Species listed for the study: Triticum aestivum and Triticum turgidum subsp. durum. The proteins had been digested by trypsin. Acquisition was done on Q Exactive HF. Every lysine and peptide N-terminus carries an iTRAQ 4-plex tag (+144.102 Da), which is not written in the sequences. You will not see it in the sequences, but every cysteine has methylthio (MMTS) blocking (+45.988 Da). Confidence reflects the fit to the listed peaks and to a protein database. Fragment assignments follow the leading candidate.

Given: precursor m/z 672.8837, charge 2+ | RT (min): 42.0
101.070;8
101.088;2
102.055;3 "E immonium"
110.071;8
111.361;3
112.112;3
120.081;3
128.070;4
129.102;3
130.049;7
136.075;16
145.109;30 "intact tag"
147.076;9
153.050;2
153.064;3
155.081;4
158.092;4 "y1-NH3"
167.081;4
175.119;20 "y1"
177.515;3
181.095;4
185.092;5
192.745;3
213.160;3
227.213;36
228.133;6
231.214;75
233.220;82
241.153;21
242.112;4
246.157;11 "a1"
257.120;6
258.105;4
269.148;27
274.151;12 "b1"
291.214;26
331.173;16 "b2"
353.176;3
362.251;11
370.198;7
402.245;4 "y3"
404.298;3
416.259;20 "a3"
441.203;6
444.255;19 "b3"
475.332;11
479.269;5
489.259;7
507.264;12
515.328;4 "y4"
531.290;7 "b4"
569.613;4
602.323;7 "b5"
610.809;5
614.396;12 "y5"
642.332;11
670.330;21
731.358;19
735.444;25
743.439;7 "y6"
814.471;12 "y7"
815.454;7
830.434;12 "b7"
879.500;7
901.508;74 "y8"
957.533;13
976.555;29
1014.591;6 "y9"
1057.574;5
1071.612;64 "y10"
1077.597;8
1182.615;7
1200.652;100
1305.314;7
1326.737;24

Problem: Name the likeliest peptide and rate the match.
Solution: EGISAEVINLR (confidence 99%)

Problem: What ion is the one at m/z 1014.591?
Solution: m/z 1014.591 is identified as y9, representing the last 9 residues (ISAEVINLR), charge 1+.